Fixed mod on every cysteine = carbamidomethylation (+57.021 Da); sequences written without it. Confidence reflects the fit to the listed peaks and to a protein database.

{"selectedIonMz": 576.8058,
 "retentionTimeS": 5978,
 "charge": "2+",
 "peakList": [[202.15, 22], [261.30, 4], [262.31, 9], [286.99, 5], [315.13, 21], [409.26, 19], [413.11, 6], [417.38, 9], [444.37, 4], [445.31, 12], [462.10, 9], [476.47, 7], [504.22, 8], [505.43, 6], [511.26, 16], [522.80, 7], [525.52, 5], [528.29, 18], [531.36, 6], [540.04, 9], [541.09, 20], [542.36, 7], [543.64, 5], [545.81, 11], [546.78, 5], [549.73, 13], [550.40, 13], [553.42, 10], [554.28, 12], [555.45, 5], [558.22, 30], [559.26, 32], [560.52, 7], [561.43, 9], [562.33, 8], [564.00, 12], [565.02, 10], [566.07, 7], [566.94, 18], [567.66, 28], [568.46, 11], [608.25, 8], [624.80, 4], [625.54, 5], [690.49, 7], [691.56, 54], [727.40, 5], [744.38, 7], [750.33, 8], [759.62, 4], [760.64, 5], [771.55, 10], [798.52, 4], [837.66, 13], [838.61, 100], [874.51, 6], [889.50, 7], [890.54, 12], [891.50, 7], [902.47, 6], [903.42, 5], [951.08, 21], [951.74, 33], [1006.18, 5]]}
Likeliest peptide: SNIFYLFDK[+6.0201]
Probability correct: 95%
Modifications: a heavy SILAC label on K9
Calculated monoisotopic mass: 1151.5958 Da
Mass error: +1.0 ppm
Backbone bonds with an ion: 4 of 8
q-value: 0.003
Organism: Saccharomyces cerevisiae
Precursor neutral mass: 1151.597 Da
Residues whose order the peaks leave open: S1-N2, L6-K9
Peak labels:
* 202.15 = b_2
* 315.13 = b_3
* 444.37 = b_4-H2O
* 445.31 = b_4-NH3
* 476.47 = y_7²⁺
* 511.26 = y_4-NH3
* 528.29 = y_4
* 608.25 = b_5-NH3
* 625.54 = b_5
* 691.56 = y_5
* 838.61 = y_6
* 951.74 = y_7

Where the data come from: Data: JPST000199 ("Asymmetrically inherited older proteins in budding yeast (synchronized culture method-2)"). Organism: Saccharomyces cerevisiae. Experimental condition: run type: fraction series; material: mother cells; time: one synchronized cell cycle from virgin G1 cells; fraction: 10. The sample was digested using trypsin. Measured on LTQ Orbitrap. Fragment masses are of low resolution, good to about 0.5 m/z.